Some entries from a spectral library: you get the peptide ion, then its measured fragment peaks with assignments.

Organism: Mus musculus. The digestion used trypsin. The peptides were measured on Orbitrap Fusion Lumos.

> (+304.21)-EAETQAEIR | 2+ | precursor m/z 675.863
110.07 3
112.09 1 immonium R-NH3
115.09 1
116.07 2
155.08 1
156.11 2
158.09 5 y1-NH3
175.12 17 y1
187.07 2
195.08 1
200.10 1
201.09 3
212.10 1
213.09 1
215.14 1
230.11 3
230.17 7
232.18 2
258.11 1
271.17 4 y2-NH3
284.12 1
288.20 19 y2
301.15 2 int. TQA
305.21 5 intact tag
312.12 2
323.22 1
329.15 1 int. QAE
341.15 1
359.19 1
368.20 1
388.29 2
404.28 4
406.26 2 a1
412.18 2
423.22 1
430.19 3 int. AETQ
433.27 3
434.26 6 b1
451.32 4
479.22 1
488.28 2 y4
505.29 3 b2
562.83 1
616.34 2 y5
634.34 8 b3
717.39 9 y6
735.38 4 b4
846.43 2 y7
863.44 4 b5
917.47 10 y8
924.45 1
934.48 3 b6
955.48 1
1046.51 2
1063.52 4 b7
1103.54 2
1121.55 4
1151.57 3
1173.56 2
1177.57 18
1194.59 100
1219.58 2
1222.59 4
Match probability: 99%

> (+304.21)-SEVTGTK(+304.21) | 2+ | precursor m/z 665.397
110.07 9
158.09 3
173.15 4
175.12 17
196.14 3
207.64 5
212.10 3
221.64 4
230.17 39
232.18 8
248.19 5
266.16 3
305.21 27 intact tag
323.22 6
364.25 5 a1
388.29 7
392.25 15 b1
406.23 3
414.28 9
420.24 5
442.27 16
451.32 27 y1
478.28 24
493.29 9 a2
503.28 4 b2-H2O
521.29 42 b2
525.31 4
543.32 3
548.30 4
552.37 9 y2
553.31 3
556.32 5
592.36 13 a3
600.34 3
601.34 11
609.39 25 y3
620.36 24 b3
677.38 3
693.41 3 y4-NH3
703.40 3 b4-H2O
708.35 3
710.44 27 y4
721.40 19 b4
778.43 11 b5
809.50 11 y5
851.48 3 a6
870.46 3
879.47 9 b6
880.44 3
881.44 3
882.44 5
897.48 5
915.44 3
938.55 6 y6
996.46 4
1025.58 8
1094.52 8
1100.62 9
1128.64 3
1138.64 3
1156.65 19
1169.65 21
1172.58 4
1173.66 100
Match probability: 99%

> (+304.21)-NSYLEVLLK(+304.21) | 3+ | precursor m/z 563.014
120.08 15
136.08 22 immonium Y
159.09 2
175.12 3
181.59 2
183.11 2
183.15 3
185.16 3
199.18 4
201.12 3
215.14 4 int. LE-CO
230.17 10
243.13 9 int. LE
253.15 2
305.21 12 intact tag
312.18 3
312.19 2
321.18 7
326.17 2
335.18 6
380.21 2
388.29 5
392.25 4
418.30 4
419.26 8 b1
420.24 3
433.27 3
434.25 6
450.32 5
451.32 89 y1
452.28 3
456.24 2
486.29 3
492.27 4
506.29 31 b2
535.31 4
546.36 6
548.37 5
567.31 4
641.36 11 a3
651.34 5 b3-H2O
659.44 2
668.35 4
669.35 68 b3
677.49 19 y3
681.35 6
682.36 7
730.48 2
754.44 5 a4
759.42 2
767.39 4
776.56 4 y4
782.44 52 b4
813.40 5
848.47 3
883.48 8 a5
910.48 4
911.48 100 b5
968.50 3
969.50 4
975.55 6
982.55 3 a6
1010.55 16 b6
1123.62 8
Match probability: 99%

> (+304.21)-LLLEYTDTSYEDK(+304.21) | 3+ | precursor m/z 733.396
110.07 6
120.08 8
136.08 17 immonium Y
175.12 6
201.09 2
230.17 13
232.18 3
240.10 2
255.14 5
272.17 29
305.21 14 intact tag
323.22 5
367.23 2
376.25 3
388.29 6
390.30 6 a1
404.28 6
411.26 2
418.30 20 b1
451.32 35 y1
475.32 3
491.28 3
508.34 16
522.36 4
531.38 9 b2
548.37 3
549.34 6
549.38 4
564.40 3
566.35 10 y2
579.38 3
581.36 7
604.36 3
621.42 5
636.40 4
644.47 8 b3
662.42 5
680.43 7
691.39 3
695.39 7 y3
705.42 2
752.46 3
773.51 23 b4
777.45 11
793.51 4
807.36 4
848.49 9
858.45 4 y4
880.54 4
884.52 4
906.43 3
936.57 6 b5
976.54 3
977.55 3
1047.58 19
1064.66 4
1152.64 3 b7
1193.70 4
1235.70 4
1308.75 100
1323.79 5
1335.74 4
1464.88 78
2200.35 3
Match probability: 99%

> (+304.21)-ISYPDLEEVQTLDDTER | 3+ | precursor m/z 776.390
110.07 11
136.08 11 immonium Y
158.09 6 y1-NH3
159.09 21
175.12 37 y1
185.09 4 int. PD-CO
201.12 6
212.10 5
213.09 33 int. PD
215.14 5 int. TL
228.13 8 int. VQ
230.17 8
231.10 5 int. TE
241.08 5 int. EE-H2O
243.13 7 int. LE
259.09 8 int. EE
280.17 5
305.21 12 intact tag
323.22 5
326.17 8 int. PDL
390.30 11 a1
405.21 34 y3
406.26 13
418.30 36 b1
451.32 9
453.21 5
455.21 8 int. PDLE
480.30 5
487.32 15 b2-H2O
505.33 49 b2
520.24 29 y4
619.37 39
635.26 20 y5
640.40 19 a3
647.40 9
650.38 24 b3-H2O
668.39 71 b3
711.29 4
732.46 15
748.35 21 y6
760.49 11
831.38 4 y7-H2O
846.50 33
849.39 32 y7
880.47 100 b5
896.37 22
897.54 4
959.44 9 y8-H2O
959.58 11
960.43 18 y8-NH3
967.41 11
977.45 22 y8
993.56 15 b6
1068.46 14
1076.52 14 y9
1122.60 10 b7
1165.47 4
1183.48 18
1187.55 5 y10-H2O
1205.56 9 y10
1217.59 5
1251.64 7 b8
1330.67 6
1369.56 7
Match probability: 99%